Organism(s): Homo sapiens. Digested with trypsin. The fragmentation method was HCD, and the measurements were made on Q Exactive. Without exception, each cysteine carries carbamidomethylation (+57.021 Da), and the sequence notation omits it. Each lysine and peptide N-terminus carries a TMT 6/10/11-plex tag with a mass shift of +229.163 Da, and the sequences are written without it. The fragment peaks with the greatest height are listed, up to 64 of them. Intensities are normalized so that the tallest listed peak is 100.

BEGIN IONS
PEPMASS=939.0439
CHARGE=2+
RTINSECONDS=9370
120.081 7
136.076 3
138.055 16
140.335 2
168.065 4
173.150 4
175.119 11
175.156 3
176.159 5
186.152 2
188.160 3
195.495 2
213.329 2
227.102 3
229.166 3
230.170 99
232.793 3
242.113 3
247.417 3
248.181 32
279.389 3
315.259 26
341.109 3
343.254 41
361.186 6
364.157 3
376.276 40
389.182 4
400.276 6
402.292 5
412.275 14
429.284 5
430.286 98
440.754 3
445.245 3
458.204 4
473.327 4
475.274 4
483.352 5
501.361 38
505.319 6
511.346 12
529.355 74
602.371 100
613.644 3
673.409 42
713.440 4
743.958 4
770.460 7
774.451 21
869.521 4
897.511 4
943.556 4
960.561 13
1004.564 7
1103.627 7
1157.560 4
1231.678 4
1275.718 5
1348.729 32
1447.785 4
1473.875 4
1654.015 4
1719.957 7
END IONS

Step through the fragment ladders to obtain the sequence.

The precursor appears at m/z 939.0439 with charge 2+; its neutral mass is 1876.073 Da.

y series, read from the C-terminus, beginning at water plus a proton (19.018):
y1 376.276: +357.258 = K(+229.16)
y2 505.319: +129.043 = E
y3 602.371: +97.052 = P
y4 673.409: +71.038 = A
y5 774.451: +101.042 = T
y7 960.561: +186.110 = a gap consistent with S + V
y 1348.729: +388.168 = an unread stretch
Subtracting the last y ion from MH+: 528.35 = an unread stretch

With a proton (1.007) as the starting point, the b ladder from the N-terminus reads:
b1 343.254: +342.247 = L/I with the terminal +229.16
b2 430.286: +87.032 = S
b3 529.355: +99.069 = V
b5 713.440: +184.085 = a gap consistent with P + S
b6 770.460: +57.020 = G
b8 1004.564: +234.104 = a gap consistent with A + Y, or F + S, or H + P
b9 1103.627: +99.063 = V
b11 1275.718: +172.091 = a gap consistent with A + T
Difference between MH+ less water and the last b ion: 583.35 = an unread stretch

The complement of y 960.561 lies 147.07 from b 770.460: F
The complement of y 960.561 lies 87.04 from b 1004.564: S

From these steps alone: LSV[184.085 Da]GFSVTAPEK. Mass does not tell L from I, so L stands for either.

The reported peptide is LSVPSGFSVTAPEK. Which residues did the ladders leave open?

Gap 184.085 -> PS (184.085)
Peptide mass: 1876.071 Da (calculated).

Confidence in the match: confident
Assignments: imm F 120.08, PE internal 227.10, cleaved tag 230.17, PSG internal 242.11, a1 315.26, b1 343.25, y1 376.28, PSGF internal 389.18, a2 402.29, b2-H2O 412.28, b2 430.29, a3 501.36, y2 505.32, b3-H2O 511.35, b3 529.36, y3 602.37, y4 673.41, b5 713.44, b6 770.46, y5 774.45, y7 960.56, b8 1004.56, b9 1103.63, b11 1275.72, y11 1348.73